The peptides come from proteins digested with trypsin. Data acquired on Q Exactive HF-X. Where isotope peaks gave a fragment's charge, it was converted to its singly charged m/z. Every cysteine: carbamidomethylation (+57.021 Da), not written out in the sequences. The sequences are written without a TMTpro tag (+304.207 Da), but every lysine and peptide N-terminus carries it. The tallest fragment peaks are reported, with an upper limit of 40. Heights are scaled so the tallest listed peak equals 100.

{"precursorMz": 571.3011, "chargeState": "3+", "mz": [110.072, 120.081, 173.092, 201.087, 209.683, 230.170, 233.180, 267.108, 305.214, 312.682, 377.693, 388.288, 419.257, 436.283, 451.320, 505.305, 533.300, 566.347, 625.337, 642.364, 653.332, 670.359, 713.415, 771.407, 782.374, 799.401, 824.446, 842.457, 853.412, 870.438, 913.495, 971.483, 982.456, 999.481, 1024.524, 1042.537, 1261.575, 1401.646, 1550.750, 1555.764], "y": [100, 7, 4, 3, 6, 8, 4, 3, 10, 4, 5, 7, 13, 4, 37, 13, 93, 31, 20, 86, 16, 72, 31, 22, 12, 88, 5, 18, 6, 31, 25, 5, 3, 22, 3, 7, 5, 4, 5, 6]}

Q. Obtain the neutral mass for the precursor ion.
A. Subtract 1.00728 from the m/z and multiply the result by 3: 1710.881 Da.

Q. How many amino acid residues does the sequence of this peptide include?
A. 9 residues in total.

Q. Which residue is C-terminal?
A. Lysine (K)

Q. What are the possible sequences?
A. NNHEAEFDK
Est. probability: 0.99

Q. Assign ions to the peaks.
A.
ion	m/z
immonium H	110.07
b2+	533.30
b4+	799.40
a3+	642.36
b3+	670.36
y1+	451.32
y2+	566.35
b5+	870.44
y3+	713.42
y5+	913.50
a4+	771.41
b6+	999.48
y4+	842.46
b3-NH3+	653.33
b1+	419.26
a2+	505.31
b4-NH3+	782.37
tag ion	305.21
y6+	1042.54
immonium F	120.08
b5-NH3+	853.41
a6+	971.48
y4-H2O+	824.45
b8+	1261.58
int. EA-CO	173.09
int. HE	267.11
int. EA	201.09
b6-NH3+	982.46
y6-H2O+	1024.52

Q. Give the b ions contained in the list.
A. b1, b2, b3, b4, b5, b6 and b8.